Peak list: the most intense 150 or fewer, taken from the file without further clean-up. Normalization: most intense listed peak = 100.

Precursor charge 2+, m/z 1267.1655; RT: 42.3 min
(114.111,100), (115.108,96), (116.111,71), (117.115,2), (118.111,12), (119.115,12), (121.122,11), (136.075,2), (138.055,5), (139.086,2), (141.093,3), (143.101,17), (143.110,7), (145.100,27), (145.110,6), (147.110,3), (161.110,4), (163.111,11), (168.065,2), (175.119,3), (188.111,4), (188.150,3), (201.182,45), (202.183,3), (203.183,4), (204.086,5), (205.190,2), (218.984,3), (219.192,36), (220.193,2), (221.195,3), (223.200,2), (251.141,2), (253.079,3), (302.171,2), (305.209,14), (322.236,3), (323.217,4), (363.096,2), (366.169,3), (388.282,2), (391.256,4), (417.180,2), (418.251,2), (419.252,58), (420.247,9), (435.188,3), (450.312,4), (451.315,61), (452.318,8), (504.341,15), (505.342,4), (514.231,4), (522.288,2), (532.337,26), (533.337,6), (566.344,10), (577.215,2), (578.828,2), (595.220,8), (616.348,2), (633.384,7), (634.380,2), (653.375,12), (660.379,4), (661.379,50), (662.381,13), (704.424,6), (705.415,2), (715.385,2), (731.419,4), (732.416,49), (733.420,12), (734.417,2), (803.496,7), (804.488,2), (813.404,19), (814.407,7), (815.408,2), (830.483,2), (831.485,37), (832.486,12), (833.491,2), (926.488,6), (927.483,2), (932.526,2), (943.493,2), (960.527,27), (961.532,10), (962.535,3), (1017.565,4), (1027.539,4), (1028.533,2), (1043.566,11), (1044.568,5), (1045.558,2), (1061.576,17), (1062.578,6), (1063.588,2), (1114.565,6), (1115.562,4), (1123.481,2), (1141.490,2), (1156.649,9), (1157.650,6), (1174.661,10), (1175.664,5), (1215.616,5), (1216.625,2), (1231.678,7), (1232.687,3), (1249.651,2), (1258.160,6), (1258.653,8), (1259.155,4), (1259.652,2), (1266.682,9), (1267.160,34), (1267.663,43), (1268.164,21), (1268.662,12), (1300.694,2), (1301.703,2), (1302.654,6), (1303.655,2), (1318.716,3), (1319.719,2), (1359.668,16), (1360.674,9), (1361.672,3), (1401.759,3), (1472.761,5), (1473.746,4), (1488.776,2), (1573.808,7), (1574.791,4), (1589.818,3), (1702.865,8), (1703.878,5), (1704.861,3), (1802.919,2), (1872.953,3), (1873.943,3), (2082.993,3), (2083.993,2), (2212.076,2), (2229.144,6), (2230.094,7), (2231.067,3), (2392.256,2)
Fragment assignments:
451.315,y1+
566.344,y2+
653.375,y3+
813.404,y4+
926.488,y5+
1027.539,y6+
1114.565,y7+
1215.616,y8+
1302.654,y9+
1359.668,y10+
1472.761,y11+
1573.808,y12+
1872.953,y15+
419.252,b1+
532.337,b2+
661.379,b3+
732.416,b4+
831.485,b5+
960.527,b6+
1061.576,b7+
1174.661,b8+
1231.678,b9+
1318.716,b10+
2082.993,b17+
715.385,b4-NH3+
943.493,b6-NH3+
1043.566,b7-H2O+
1156.649,b8-H2O+
1300.694,b10-H2O+
1401.759,b11-H2O+
1488.776,b12-H2O+
1589.818,b13-H2O+
391.256,a1+
504.341,a2+
633.384,a3+
704.424,a4+
1258.160,prec-H2O++
1267.160,prec++
302.171,int. STI
363.096,int. C(cam)SD
305.209,intact tag
114.111,reporter ion
115.108,reporter ion
116.111,reporter ion
117.115,reporter ion
118.111,reporter ion
119.115,reporter ion
121.122,reporter ion
452.318,y1+ 13C
505.342,a2+ 13C
533.337,b2+ 13C
662.381,b3+ 13C
733.420,b4+ 13C
734.417,b4+ 13C2
814.407,y4+ 13C
815.408,y4+ 13C2
832.486,b5+ 13C
833.491,b5+ 13C2
961.532,b6+ 13C
962.535,b6+ 13C2
1028.533,y6+ 13C
1044.568,b7-H2O+ 13C
1062.578,b7+ 13C
1063.588,b7+ 13C2
1115.562,y7+ 13C
1157.650,b8-H2O+ 13C
1175.664,b8+ 13C
1216.625,y8+ 13C
1232.687,b9+ 13C
1258.653,prec-H2O++ 13C
1259.155,prec-H2O++ 13C2
1259.652,prec-H2O++ 13C3
1267.663,prec++ 13C
1268.164,prec++ 13C2
1268.662,prec++ 13C3
1301.703,b10-H2O+ 13C
1303.655,y9+ 13C
1319.719,b10+ 13C
1360.674,y10+ 13C
1361.672,y10+ 13C2
1873.943,y15+ 13C
2083.993,b17+ 13C
Peptide call: (itraq8)-NLEAVETLGSTSTIC(cam)SDK(itraq8) (0.99)
Order not shown by the fragments: none

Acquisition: Species sampled: Penaeus vannamei. The sample: material: hepatopancreas; treatment: white spot syndrome virus infection; time: 12 h post infection. Enzymatic digestion was performed using trypsin. Instrument: Q Exactive HF.